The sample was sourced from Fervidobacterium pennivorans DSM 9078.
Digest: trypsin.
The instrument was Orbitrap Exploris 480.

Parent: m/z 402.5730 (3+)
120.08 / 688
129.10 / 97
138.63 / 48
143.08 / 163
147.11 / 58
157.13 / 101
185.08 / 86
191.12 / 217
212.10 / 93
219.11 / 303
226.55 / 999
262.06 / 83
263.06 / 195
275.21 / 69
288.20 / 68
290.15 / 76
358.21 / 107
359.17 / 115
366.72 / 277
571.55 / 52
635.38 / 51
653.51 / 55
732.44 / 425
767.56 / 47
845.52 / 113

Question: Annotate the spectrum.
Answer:
* 147.11 = y_1 +K
* 275.21 = y_2 +K
* 635.38 = y_5 +NFV
* 732.44 = y_6 +P
* 366.72 = y_6++
* 845.52 = y_7 +L
* 143.08 = b_2 +AA
* 290.15 = b_3 +F
* 129.10 = y_1-H2O
* 358.21 = y_6-NH3++
* 191.12 = internal-AF-CO
* 212.10 = internal-PN
* 219.11 = internal-AF
* 359.17 = internal-PNF
* 120.08 = Imm-F

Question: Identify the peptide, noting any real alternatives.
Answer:
- AAFALPNFVKK [0.99]

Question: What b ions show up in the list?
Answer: b2 and b3.

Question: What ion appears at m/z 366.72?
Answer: Peak at m/z 366.72, assigned y_6++: the last 6 residues (PNFVKK), charge 2+.